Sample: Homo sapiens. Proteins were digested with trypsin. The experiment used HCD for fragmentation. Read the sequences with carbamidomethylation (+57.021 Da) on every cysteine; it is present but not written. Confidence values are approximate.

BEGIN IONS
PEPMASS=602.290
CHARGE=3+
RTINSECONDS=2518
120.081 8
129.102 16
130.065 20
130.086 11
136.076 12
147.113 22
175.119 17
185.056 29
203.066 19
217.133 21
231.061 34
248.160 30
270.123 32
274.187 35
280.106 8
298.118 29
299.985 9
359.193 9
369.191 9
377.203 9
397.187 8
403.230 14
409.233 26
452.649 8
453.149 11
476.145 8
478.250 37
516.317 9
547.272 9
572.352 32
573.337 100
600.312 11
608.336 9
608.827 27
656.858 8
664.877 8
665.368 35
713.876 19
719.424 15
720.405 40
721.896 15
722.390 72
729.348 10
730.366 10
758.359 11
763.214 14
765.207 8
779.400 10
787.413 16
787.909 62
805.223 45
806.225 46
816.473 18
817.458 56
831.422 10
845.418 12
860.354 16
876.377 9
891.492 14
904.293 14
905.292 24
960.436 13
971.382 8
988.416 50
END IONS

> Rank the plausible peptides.
DDMNIRDQPFGIQ[+0.9840]VR [90%]

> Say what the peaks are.
120.081 -> imm F, 175.119 -> y1, 203.066 -> a2, 231.061 -> b2, 274.187 -> y2, 403.230 -> y3, 409.233 -> y7 2+, 476.145 -> b4, 516.317 -> y4, 573.337 -> y5, 600.312 -> y10-NH3 2+, 608.827 -> y10 2+, 656.858 -> y11-NH3 2+, 665.368 -> y11 2+, 713.876 -> y12-NH3 2+, 720.405 -> y6, 722.390 -> y12 2+, 779.400 -> y13-NH3 2+, 787.909 -> y13 2+, 817.458 -> y7, 845.418 -> y14 2+, 860.354 -> b7, 971.382 -> b8-NH3, 988.416 -> b8